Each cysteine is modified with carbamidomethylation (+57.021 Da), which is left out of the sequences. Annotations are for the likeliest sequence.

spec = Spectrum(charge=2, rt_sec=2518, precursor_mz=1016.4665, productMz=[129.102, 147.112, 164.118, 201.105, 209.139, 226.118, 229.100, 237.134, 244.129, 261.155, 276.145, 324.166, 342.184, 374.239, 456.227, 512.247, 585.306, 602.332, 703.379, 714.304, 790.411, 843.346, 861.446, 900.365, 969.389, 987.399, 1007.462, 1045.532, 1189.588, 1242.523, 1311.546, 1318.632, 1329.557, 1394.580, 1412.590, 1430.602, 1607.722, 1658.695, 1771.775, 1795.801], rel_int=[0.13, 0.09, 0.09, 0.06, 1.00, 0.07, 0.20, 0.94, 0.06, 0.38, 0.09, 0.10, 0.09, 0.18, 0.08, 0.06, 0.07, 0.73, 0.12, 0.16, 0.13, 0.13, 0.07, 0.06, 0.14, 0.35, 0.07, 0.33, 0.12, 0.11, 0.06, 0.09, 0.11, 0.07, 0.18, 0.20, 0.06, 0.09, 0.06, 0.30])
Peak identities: 147.112: y1, 261.155: y2, 374.239: y3, 602.332: y5, 703.379: y6, 790.411: y7, 861.446: y8, 1045.532: y10, 1189.588: y12, 1318.632: y13, 1607.722: y16, 1795.801: y18, 237.134: b2, 324.166: b3, 512.247: b5, 714.304: b7, 843.346: b8, 900.365: b9, 987.399: b10, 1242.523: b13, 1329.557: b14, 1430.602: b15, 1658.695: b17, 1771.775: b18, 129.102: y1-H2O, 244.129: y2-NH3, 585.306: y5-NH3, 969.389: b10-H2O, 1311.546: b14-H2O, 1412.590: b15-H2O, 209.139: a2, 1007.462: precursor-H2O++, 201.105: int PM-CO, 229.100: int PM, 342.184: int PMI, 456.227: int PMIN
First choice: HVSTSSDEGSPSASTPMINK (high, 99%)
Modified residues: none
Molecular formula: C82H134N24O34S
Theoretical neutral mass: 2030.9215 Da
Precursor error: -1.5 ppm
Backbone bonds with an ion: 15 of 19
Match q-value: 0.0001
Precursor neutral mass: 2030.918 Da
Residues whose order the peaks leave open: H1-V2, S6-D7, P11-S12, P16-M17

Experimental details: Species listed for the study: Homo sapiens and Mus musculus. Enzyme: trypsin. Acquisition instrument: Orbitrap Exploris 480.